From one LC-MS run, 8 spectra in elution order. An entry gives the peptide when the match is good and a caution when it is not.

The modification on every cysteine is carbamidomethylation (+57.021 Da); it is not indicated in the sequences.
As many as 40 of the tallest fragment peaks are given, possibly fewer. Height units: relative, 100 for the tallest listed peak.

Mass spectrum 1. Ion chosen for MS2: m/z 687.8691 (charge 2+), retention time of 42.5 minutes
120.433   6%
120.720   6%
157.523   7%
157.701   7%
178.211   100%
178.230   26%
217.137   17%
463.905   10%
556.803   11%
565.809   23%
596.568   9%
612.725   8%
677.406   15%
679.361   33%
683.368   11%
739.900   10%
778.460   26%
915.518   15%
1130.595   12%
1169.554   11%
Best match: MLTNHTFIK(+114.04)R, probability 0.90
Modifications: a diglycine remnant of ubiquitin on K9
Source protein: Dual specificity mitogen-activated protein kinase kinase 2 (MAP2K2, P36507)
Residues whose order the peaks leave open: M1-L2, T3-N4, F7-R10
Annotated peaks:
217.137: a2
556.803: y8-H2O²⁺
565.809: y8²⁺
677.406: y4
679.361: precursor-NH3²⁺
778.460: y5
915.518: y6

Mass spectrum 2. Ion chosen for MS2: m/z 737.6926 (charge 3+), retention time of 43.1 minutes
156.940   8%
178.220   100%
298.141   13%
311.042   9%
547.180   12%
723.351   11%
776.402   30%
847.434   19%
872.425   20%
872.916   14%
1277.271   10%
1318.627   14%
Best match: VAPAEPQEAPDSTAAGGSASK(+114.04)R, probability 0.60; alternatively none of these, probability 0.40
Annotated peaks:
298.141: internal-PAE
776.402: y7
847.434: y8
872.425: y17²⁺
1318.627: y13

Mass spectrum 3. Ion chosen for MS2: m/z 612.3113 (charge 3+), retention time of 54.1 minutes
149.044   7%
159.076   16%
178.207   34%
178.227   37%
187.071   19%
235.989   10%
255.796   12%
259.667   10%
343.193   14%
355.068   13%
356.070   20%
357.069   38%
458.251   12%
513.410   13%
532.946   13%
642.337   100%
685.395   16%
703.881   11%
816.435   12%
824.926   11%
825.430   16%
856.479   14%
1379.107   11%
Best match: GEELK(+114.04)GHNTLPSPWR, probability 0.90
Modifications: a diglycine remnant of ubiquitin on K5
Source protein: Glutamine--tRNA ligase (QARS1, P47897)
Residues whose order the peaks leave open: G1-E2, E3-L4, K5-N8, T9-L10, P11-S12, P13-R15
Annotated peaks:
159.076: a2
187.071: b2
458.251: y3
642.337: y5
703.881: y11²⁺
824.926: y13²⁺
825.430: y13²⁺+i
856.479: y7

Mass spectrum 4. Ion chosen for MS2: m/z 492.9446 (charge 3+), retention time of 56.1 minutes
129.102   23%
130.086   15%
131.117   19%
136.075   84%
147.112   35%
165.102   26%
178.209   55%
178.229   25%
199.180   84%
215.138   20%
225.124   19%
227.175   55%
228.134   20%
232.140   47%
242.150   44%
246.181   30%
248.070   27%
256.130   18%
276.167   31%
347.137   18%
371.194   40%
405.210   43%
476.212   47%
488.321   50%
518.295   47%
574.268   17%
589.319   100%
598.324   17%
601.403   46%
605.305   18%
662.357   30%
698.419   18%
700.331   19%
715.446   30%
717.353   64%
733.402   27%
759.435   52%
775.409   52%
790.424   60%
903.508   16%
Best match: YK(+114.04)QAIGIALETR, probability 0.99
Modifications: a diglycine remnant of ubiquitin on K2
Source protein: 26S proteasome non-ATPase regulatory subunit 1 (PSMD1, Q99460)
Residues whose order the peaks leave open: Y1-A4, I7-A8, T11-R12
Annotated peaks:
136.075: imm Y
242.150: internal-AIG
276.167: y2
405.210: y3
518.295: y4
605.305: b4
759.435: y7
775.409: b6

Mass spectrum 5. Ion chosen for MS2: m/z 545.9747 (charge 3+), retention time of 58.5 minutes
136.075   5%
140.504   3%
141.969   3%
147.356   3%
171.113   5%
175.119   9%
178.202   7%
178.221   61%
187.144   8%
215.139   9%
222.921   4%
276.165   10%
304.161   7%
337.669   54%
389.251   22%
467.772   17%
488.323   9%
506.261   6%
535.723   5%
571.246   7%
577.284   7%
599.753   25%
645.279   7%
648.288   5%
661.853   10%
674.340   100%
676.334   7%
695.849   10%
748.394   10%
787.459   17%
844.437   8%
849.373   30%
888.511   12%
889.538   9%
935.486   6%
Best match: KTEFK(+114.04)TLEGVITR, probability 0.85; alternatively K(+114.04)TEFKTLEGVITR, probability 0.15
The peaks do not settle the modification site.
Modifications: a diglycine remnant of ubiquitin on K5
Source protein: DNA repair protein RAD50 (RAD50, Q92878)
Residues whose order the peaks leave open: K1-F4, L7-G9
Annotated peaks for the first candidate:
175.119: y1
276.165: y2
389.251: y3
488.323: y4
506.261: b4
748.394: b5
787.459: y7
888.511: y8

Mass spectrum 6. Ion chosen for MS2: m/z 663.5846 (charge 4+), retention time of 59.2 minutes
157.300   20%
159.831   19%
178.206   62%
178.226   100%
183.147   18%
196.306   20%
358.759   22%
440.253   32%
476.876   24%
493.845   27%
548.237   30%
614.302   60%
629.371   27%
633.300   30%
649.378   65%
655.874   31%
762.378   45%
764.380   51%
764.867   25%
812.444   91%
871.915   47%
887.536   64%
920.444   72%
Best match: GIRPAPGYPSQPDHTEK(+114.04)LTMWR, probability 0.60; alternatively none of these, probability 0.40
Annotated peaks:
649.378: b7
764.380: y11²⁺
812.444: b8
871.915: y13²⁺
920.444: y14²⁺

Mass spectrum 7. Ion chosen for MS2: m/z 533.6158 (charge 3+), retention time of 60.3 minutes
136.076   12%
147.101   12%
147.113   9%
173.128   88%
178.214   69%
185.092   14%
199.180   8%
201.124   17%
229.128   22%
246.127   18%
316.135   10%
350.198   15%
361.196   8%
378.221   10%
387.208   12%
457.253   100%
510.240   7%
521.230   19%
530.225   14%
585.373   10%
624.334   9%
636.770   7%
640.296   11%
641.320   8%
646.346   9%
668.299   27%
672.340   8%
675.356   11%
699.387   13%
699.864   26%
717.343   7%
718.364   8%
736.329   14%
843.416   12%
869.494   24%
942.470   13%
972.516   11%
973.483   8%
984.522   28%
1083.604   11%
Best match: SIPSMVDGLK(+114.04)PGQR, probability 0.90
Modifications: a diglycine remnant of ubiquitin on K10
Source protein: DNA topoisomerase 2-alpha (TOP2A, P11388)
Residues whose order the peaks leave open: S1-I2, P3-M5, G8-L9, P11-R14
Annotated peaks:
173.128: a2
185.092: internal-PS
201.124: b2
229.128: y4²⁺
316.135: internal-PSM
350.198: y5²⁺
457.253: y4
530.225: internal-PSMVD
699.387: y5
699.864: y12²⁺
869.494: y7
984.522: y8
1083.604: y9

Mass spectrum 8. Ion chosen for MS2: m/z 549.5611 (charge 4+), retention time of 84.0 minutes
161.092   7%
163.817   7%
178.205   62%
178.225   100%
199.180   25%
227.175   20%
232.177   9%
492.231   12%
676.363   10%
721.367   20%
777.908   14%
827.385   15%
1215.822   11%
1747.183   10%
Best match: STLLLLLTGK(+114.04)LTPTHGEMR, probability 0.60; alternatively none of these, probability 0.40
Annotated peaks:
161.092: a2
492.231: y4
721.367: y12²⁺
777.908: y13²⁺
827.385: y7

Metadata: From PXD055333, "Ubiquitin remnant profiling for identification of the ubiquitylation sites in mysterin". Sampled organism(s): Homo sapiens. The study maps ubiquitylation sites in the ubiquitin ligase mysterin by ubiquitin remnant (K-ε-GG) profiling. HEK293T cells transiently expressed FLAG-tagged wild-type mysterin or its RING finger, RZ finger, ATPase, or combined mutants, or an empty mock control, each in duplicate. Cleaved with trypsin. Mass spectrometer: Orbitrap Fusion Lumos. Fragmentation method: HCD.